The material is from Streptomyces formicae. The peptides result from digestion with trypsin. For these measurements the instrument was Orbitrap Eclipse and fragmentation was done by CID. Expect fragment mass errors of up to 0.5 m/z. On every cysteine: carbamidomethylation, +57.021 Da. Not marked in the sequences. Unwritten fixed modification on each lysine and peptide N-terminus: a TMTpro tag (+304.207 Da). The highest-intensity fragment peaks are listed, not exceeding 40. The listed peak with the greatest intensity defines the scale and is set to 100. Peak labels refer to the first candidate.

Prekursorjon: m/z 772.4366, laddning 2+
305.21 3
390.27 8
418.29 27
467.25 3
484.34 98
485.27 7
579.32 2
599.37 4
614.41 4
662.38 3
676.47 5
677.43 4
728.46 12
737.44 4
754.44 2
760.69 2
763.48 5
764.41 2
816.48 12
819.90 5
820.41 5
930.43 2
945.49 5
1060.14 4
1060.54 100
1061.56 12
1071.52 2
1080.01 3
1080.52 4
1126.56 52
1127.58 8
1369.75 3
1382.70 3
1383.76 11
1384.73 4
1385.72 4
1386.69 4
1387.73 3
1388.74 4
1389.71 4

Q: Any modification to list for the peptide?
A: No, none to report.

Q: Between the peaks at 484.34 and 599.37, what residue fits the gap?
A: It works out to 115.03, which fits aspartate (D) (residue mass 115.03).

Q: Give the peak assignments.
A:
484.34 → y4
599.37 → y5
728.46 → y6
930.43 → y8
1126.56 → y10
418.29 → b1
614.41 → b3
816.48 → b5
945.49 → b6
1060.54 → b7
1369.75 → b10
467.25 → y4-NH3
390.27 → a1
763.48 → prec-H2O^2
485.27 → y4 iso1
1061.56 → b7 iso1
1127.58 → y10 iso1

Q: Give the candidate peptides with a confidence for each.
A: LPVSDEDPLVR
Confidence: firm

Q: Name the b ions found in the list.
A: b1, b3, b5, b6, b7 and b10.

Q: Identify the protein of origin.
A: Diacylglycerol O-acyltransferase (KY5_7376, A0A291QLP0), residues 276 to 286.

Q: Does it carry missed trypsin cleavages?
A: None were missed.

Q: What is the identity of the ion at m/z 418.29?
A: The ion at m/z 418.29 is b1, corresponding to the first residue (L), charge 1+.